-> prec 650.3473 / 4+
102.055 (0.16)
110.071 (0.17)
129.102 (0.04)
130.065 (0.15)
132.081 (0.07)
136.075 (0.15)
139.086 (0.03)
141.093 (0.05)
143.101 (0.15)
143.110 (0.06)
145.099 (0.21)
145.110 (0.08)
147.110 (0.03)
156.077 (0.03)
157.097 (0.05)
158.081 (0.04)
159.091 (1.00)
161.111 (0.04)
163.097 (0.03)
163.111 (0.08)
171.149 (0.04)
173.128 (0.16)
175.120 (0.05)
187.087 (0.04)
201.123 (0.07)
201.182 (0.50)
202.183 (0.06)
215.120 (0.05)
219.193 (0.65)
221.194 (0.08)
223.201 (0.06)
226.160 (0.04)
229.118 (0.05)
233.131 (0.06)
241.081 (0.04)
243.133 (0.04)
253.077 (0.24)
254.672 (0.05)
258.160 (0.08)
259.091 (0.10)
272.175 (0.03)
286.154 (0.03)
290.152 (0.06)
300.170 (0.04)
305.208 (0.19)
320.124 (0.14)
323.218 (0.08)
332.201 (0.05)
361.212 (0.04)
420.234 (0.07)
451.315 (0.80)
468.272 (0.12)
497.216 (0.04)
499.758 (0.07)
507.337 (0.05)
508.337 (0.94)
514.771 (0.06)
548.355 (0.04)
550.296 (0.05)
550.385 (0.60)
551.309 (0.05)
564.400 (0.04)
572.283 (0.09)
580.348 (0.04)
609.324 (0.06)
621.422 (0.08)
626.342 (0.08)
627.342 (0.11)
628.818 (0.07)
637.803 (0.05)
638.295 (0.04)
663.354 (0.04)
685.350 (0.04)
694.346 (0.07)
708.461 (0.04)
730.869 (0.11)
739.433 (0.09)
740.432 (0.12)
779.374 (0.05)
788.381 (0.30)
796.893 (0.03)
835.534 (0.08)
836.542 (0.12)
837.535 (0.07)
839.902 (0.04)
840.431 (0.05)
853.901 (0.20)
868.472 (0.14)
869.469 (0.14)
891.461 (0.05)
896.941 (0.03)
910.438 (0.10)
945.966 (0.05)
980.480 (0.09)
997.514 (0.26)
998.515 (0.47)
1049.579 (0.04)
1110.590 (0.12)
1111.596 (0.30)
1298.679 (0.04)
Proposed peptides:
* DGFIDK[+304.2054]DDLHDMLASLGK[+304.2054] - confident, 99%
PTMs: an iTRAQ 8-plex tag on K6 and an iTRAQ 8-plex tag on K18; Molecular formula: C100[13C]14H184N28[15N]2O36S; Precursor error: -0.8 ppm; Share of listed intensity explained: 26%; Backbone bonds with an ion: 9 of 17; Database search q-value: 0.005; Species: Penaeus vannamei; Measured neutral mass: 2597.360 Da; Order taken from the database: D1-F3, I4-H10
Peak annotations: 451.32: y1; 226.16: y1 2+; 508.34: y2; 254.67: y2 2+; 621.42: y3; 708.46: y4; 320.12: b3; 730.87: b10 2+; 788.38: b11 2+; 853.90: b12 2+; 910.44: b13 2+; 945.97: b14 2+; 779.37: b11-H2O 2+; 980.48: b15-H2O 2+; 497.22: internal LHDM; 110.07: imm H

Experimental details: Organism(s): Penaeus vannamei. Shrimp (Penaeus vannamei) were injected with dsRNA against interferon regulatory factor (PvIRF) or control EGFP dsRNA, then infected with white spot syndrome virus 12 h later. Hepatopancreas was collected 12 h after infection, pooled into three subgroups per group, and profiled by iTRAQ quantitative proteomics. Proteolytic enzyme: trypsin. Measured on Q Exactive HF.